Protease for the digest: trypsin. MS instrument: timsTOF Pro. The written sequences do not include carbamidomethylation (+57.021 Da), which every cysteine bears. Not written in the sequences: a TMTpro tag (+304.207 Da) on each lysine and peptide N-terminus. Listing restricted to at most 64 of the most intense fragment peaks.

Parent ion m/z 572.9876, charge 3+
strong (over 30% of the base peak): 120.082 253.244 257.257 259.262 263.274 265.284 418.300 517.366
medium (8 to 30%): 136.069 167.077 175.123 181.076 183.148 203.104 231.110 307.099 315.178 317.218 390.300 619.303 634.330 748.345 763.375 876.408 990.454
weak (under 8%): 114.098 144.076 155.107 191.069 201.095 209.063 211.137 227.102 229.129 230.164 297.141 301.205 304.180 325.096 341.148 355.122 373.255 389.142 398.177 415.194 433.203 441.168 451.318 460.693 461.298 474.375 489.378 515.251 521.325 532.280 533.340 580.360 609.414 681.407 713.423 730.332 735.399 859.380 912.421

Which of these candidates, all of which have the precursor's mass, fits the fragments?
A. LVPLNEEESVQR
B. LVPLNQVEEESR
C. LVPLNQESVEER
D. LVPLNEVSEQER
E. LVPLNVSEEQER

C, i.e. LVPLNQESVEER. Totals of matched b and y ions: 4 for A, 5 for B, 8 for C, 4 for D and 4 for E.

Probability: 0.99
Fragment assignments: 390.300 = a_1 | 415.194 = y_3-H2O | 418.300 = b_1 | 433.203 = y_3 | 489.378 = a_2 | 515.251 = y_4-NH3 | 517.366 = b_2 | 532.280 = y_4 | 619.303 = y_5 | 730.332 = y_6-H2O | 748.345 = y_6 | 859.380 = y_7-NH3 | 876.408 = y_7 | 990.454 = y_8